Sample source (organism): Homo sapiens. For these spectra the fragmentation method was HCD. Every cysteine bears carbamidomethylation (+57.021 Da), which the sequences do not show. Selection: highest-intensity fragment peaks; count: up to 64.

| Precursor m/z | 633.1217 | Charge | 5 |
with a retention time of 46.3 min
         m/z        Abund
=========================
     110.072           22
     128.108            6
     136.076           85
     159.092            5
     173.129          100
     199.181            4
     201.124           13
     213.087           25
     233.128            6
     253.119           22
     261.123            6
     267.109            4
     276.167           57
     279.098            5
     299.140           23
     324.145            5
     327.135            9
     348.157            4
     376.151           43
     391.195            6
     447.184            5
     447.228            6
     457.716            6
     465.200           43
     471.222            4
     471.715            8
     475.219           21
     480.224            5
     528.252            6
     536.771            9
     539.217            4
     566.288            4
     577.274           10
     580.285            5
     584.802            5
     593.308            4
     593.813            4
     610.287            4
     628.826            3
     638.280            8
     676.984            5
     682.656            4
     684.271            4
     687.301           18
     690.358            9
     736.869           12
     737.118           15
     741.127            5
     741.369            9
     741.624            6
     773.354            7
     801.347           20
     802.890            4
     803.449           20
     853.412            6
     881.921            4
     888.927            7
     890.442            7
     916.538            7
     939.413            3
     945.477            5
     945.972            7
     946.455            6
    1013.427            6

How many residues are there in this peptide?
Residues: 27.

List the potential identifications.
SIQSSPHREHILATGSYDEHILLWDTR
Match probability: 0.99

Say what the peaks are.
a2 173.129
Imm-Y 136.076
y2 276.167
Imm-H 110.072
y6 803.449
b2 201.124
y4 577.274
y5 690.358
y15++ 888.927
y16++ 13C 945.972
y14++ 853.412
y3 391.195
y16++ 945.477
YD internal 279.098
b10++ 580.285
Imm-W 159.092
EH internal 267.109
y13++ 802.890

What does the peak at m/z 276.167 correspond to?
Identity of m/z 276.167: y2 - the last 2 residues (TR), charge 1+.

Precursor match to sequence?
m/z calculated: 633.1211. Resulting error: +1.0 ppm.

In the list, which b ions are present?
b2 and b10.

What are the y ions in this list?
y2, y3, y4, y5, y6, y13, y14, y15 and y16.